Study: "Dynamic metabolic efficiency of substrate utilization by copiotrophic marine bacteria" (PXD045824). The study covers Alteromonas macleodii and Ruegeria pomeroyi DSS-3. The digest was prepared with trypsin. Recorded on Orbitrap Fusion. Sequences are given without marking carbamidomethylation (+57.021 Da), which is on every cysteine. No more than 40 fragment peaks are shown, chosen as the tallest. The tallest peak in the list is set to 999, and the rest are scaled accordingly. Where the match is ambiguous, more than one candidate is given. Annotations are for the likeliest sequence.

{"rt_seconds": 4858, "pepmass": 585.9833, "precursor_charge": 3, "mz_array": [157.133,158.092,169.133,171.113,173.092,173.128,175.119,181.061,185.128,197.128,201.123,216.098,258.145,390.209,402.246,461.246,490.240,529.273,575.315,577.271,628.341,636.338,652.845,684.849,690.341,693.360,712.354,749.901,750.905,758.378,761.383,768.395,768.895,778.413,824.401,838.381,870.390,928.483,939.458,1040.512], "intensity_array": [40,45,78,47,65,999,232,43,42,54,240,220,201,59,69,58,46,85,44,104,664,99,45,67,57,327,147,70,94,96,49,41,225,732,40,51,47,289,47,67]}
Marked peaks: 175.119 (y1+ +R), 402.246 (y3+ +NL), 628.341 (y5+ +PE), 529.273 (y9++), 636.338 (y11++ +TL), 693.360 (y12++ +N), 749.901 (y13++ +I), 778.413 (y14++ +G), 201.123 (b2+ +SL), 258.145 (b3+ +G), 158.092 (y1-NH3+), 939.458 (y8-NH3+), 1040.512 (y9-NH3+), 684.849 (y12-NH3++), 173.128 (a2+), 171.113 (int(LG)), 216.098 (int(NT))
Best match: SLGINTLTGRDPENLR
Certainty: very strong, 99%
Error: +0.3 ppm; Share of listed intensity explained: 70%; Bond coverage: 8 of 15; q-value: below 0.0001; Protein match: Uncharacterized protein (SPO2724, Q5LPX2); Location: 1273-1288; Neutral mass: 1754.928 Da; Stretches of unproven order: S1-L2, T6-L7, T8-D11, P12-E13, N14-L15